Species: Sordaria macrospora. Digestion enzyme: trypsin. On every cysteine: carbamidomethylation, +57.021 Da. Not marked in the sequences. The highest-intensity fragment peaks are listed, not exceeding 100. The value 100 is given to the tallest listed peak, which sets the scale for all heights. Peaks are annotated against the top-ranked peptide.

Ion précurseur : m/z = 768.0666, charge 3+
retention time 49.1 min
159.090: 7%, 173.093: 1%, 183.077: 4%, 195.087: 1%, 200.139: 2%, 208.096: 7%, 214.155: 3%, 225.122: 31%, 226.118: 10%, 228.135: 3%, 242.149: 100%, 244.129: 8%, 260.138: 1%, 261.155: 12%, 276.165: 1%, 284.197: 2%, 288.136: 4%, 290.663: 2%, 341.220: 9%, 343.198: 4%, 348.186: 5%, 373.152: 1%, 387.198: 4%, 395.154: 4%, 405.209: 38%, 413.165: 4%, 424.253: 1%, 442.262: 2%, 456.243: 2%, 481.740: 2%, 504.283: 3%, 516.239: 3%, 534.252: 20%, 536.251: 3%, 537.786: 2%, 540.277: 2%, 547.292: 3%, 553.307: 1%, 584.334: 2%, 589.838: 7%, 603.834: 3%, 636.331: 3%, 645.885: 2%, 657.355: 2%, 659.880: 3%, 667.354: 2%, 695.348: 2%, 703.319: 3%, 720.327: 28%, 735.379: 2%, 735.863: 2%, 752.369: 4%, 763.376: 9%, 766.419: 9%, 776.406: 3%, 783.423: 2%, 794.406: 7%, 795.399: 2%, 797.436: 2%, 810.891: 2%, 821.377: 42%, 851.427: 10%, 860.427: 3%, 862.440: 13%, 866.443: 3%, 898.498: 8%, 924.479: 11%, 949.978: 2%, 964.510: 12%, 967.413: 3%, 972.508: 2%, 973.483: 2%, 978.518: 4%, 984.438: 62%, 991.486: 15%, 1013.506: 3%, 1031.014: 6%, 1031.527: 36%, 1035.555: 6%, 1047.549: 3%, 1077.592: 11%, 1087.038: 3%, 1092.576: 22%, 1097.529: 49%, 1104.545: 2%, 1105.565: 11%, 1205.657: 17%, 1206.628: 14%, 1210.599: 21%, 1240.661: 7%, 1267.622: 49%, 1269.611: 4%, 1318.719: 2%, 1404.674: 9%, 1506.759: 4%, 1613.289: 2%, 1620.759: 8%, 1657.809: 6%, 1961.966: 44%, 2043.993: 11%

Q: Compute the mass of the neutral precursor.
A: 2301.178 Da = 3 × (m/z − 1.00728).

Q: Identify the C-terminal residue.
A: Lysine [K].

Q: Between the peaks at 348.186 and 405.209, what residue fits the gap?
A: The observed gap, 57.023, agrees with the residue mass of glycine (G), 57.021.

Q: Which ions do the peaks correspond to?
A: 261.155: y2 | 348.186: y3 | 405.209: y4 | 534.252: y5 | 720.327: y6 | 821.377: y7 | 984.438: y8 | 1097.529: y9 | 1210.599: y10 | 1267.622: y11 | 1404.674: y12 | 1961.966: y17 | 1031.014: y18++ | 242.149: b2 | 341.220: b3 | 456.243: b4 | 584.334: b5 | 898.498: b8 | 1035.555: b9 | 1092.576: b10 | 1205.657: b11 | 659.880: b12++ | 244.129: y2-NH3 | 387.198: y4-H2O | 516.239: y5-H2O | 967.413: y8-NH3 | 2043.993: y18-NH3 | 225.122: b2-NH3 | 537.786: b10-H2O++ | 783.423: b14-NH3++ | 214.155: a2 | 195.087: internal-HG | 200.139: internal-QV-CO | 228.135: internal-QV | 284.197: internal-GLL | 343.198: internal-VDK | 373.152: internal-WEG | 442.262: internal-VDKV | 159.090: W immonium

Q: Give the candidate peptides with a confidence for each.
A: LQVDKVNTHGLLYTWEGSNK (99%)

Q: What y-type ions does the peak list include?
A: y2, y3, y4, y5, y6, y7, y8, y9, y10, y11, y12, y17 and y18.

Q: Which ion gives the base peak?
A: m/z 242.149: b2, the first 2 residues (LQ), charge 1+.

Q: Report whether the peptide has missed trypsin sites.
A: Yes, 1: after K5.